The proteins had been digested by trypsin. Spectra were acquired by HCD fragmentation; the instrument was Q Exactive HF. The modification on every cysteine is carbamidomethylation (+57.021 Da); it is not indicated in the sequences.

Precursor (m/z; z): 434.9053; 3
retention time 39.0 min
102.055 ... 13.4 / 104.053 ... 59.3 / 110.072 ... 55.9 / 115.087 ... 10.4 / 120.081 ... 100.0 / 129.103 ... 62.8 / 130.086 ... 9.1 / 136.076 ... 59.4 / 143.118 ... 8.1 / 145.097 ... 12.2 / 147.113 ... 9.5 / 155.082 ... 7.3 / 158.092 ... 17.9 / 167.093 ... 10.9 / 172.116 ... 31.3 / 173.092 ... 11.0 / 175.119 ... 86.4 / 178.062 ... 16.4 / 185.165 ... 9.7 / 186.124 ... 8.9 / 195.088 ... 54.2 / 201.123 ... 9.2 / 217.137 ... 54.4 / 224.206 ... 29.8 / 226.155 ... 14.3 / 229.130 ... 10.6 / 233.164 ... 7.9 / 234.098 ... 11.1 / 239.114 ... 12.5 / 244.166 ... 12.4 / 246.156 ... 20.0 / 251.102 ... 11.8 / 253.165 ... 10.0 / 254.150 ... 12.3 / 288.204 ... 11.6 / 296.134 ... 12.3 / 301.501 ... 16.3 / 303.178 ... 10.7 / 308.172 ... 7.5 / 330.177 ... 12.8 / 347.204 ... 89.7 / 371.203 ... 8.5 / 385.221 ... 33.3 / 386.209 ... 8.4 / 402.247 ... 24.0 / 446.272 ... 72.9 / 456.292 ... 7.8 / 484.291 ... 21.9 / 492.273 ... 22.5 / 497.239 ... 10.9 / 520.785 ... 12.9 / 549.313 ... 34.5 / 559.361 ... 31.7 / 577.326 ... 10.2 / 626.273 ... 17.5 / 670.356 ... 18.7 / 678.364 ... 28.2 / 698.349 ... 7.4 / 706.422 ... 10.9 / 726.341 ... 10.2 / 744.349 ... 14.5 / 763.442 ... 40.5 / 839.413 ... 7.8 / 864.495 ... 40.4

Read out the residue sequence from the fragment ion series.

Precursor (3+) at m/z 434.9053: neutral mass 1301.694 Da.

y ladder, starting at 19.018 for water plus a proton, read from the C-terminus:
y1 175.119: +156.101 = R
y2 246.156: +71.037 = A
y3 347.204: +101.048 = T
y4 446.272: +99.068 = V
y5 559.361: +113.089 = L/I
y6 706.422: +147.061 = F
y7 763.442: +57.020 = G
y8 864.495: +101.053 = T
Beyond the last y ion, up to the whole peptide (MH+): 438.21 = residues not identified by this step

So far the sequence reads <gap 438.21>TGFLVTAR, with masses in place of the unread parts. Any L could be I.

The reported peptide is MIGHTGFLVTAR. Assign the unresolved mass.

438.21 Da is MIGH, whose residues add up to 438.205.
The whole peptide comes to 1301.691 Da, against 1301.694 measured.

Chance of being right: 0.99
Peak labels: 104.053 imm. M; 110.072 imm. H; 120.081 imm. F; 145.097 int. TA-CO; 155.082 int. TA-H2O; 158.092 y(1)-NH3+; 167.093 int. GH-CO; 173.092 int. TA; 175.119 y(1)+; 195.088 int. GH; 201.123 int. VT; 217.137 a(2)+; 229.130 y(2)-NH3+; 239.114 int. HT; 246.156 y(2)+; 296.134 int. GHT; 308.172 int. IGH; 330.177 y(3)-NH3+; 347.204 y(3)+; 446.272 y(4)+; 492.273 y(9)-H2O++; 520.785 y(10)-H2O++; 559.361 y(5)+; 577.326 y(11)-H2O++; 706.422 y(6)+; 726.341 b(7)-H2O+; 744.349 b(7)+; 763.442 y(7)+; 864.495 y(8)+